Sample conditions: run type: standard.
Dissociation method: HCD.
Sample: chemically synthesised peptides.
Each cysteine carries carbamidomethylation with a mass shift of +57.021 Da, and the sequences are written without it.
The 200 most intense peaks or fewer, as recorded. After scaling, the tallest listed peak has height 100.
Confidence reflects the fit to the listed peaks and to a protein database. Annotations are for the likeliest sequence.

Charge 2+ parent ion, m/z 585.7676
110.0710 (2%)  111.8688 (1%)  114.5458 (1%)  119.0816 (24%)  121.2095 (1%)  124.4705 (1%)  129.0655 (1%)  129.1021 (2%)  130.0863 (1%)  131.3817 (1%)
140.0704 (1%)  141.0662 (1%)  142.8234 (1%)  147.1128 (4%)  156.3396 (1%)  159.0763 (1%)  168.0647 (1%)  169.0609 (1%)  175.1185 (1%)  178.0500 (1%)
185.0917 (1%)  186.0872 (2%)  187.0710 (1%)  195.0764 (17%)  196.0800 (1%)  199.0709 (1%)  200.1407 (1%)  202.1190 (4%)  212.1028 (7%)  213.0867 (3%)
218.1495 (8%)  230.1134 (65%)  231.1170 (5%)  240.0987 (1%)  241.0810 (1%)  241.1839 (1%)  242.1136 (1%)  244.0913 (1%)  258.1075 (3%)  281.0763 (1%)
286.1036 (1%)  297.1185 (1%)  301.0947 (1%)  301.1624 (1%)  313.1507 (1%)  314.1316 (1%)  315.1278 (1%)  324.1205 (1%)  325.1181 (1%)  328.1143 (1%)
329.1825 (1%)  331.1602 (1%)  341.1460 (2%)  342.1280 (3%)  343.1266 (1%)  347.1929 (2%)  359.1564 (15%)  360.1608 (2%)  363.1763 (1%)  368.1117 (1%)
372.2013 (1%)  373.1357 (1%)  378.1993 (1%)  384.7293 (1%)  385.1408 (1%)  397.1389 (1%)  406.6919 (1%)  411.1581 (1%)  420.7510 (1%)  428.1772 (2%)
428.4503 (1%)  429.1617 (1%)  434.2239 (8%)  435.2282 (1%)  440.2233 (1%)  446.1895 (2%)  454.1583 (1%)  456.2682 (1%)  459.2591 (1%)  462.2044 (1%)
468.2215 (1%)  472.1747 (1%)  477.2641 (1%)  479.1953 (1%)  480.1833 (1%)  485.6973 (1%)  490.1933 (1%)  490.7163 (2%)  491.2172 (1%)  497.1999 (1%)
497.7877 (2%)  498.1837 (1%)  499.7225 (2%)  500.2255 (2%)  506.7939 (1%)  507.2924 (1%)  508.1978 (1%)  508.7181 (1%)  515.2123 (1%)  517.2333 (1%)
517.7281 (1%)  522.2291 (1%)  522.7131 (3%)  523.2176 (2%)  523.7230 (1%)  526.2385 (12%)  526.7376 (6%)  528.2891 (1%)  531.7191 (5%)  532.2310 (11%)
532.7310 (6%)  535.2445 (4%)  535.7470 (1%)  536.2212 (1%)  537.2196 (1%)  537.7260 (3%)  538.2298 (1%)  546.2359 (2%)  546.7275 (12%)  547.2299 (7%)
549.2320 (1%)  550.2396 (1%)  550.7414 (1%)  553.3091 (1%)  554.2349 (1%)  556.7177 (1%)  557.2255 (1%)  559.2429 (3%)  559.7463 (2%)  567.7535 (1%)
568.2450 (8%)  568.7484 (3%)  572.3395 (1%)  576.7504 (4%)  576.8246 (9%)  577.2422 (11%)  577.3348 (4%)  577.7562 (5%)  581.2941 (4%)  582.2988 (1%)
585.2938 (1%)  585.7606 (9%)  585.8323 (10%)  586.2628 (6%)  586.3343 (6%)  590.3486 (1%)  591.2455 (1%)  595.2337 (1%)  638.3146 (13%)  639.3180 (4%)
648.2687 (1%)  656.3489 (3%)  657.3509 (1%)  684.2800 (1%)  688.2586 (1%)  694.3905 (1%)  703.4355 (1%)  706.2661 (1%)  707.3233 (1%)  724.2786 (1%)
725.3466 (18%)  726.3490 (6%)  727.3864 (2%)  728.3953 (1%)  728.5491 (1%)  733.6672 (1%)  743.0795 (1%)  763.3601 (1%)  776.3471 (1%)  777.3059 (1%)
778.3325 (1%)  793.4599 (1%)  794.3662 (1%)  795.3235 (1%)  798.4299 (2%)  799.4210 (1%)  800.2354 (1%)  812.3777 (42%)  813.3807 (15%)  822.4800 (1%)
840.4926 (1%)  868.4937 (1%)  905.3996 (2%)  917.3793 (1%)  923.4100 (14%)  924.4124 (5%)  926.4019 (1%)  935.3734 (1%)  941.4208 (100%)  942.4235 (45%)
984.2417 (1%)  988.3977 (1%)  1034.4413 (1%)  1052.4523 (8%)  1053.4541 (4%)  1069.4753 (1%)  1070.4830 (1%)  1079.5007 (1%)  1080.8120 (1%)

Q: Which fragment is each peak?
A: y_1-H2O at 129.10; y_1-NH3 at 130.09; y_1 at 147.11; y_2-H2O at 200.14; a_2 at 202.12; b_2-H2O at 212.10; b_2-NH3 at 213.09; y_2 at 218.15; b_2 at 230.11; b_2 isotope at 231.12; internal QE-H2O at 240.10; internal QE at 258.11; y_3-H2O at 329.18; a_3 at 331.16; b_3-H2O at 341.15; b_3-NH3 at 342.13; y_3 at 347.19; b_3 at 359.16; b_3 isotope at 360.16; y_7^2 at 363.18; y_8^2 at 406.69; b_4-H2O at 428.18; b_4-NH3 at 429.16; y_4 at 434.22; y_4 isotope at 435.23; b_4 at 446.19; y_9-H2O^2 at 462.20; b_5-H2O at 515.21; y_10-H2O^2 at 526.24; y_10-H2O^2 isotope at 526.74; y_10^2 at 535.24; y_10^2 isotope at 535.75; y_5 at 581.29; y_5 isotope at 582.30; y_6 at 638.31; y_6 isotope at 639.32; y_7 at 725.35; y_7 isotope at 726.35; y_8-H2O at 794.37; y_8 at 812.38; y_8 isotope at 813.38; y_9-H2O at 923.41; y_9-H2O isotope at 924.41; b_9-H2O at 935.37; y_9 at 941.42; y_9 isotope at 942.42; y_10-NH3 at 1052.45; y_10-NH3 isotope at 1053.45; y_10 at 1069.48; y_10 isotope at 1070.48

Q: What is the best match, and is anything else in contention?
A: TQESSGFSEAK, 99%

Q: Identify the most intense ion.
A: You are looking at y_9 at m/z 941.4208, which corresponds to the last 9 residues (ESSGFSEAK), charge 1+.

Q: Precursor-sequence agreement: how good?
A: With a calculated m/z of 585.7673, the error comes to +0.5 ppm.

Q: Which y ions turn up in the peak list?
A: y1, y2, y3, y4, y5, y6, y7, y8, y9 and y10.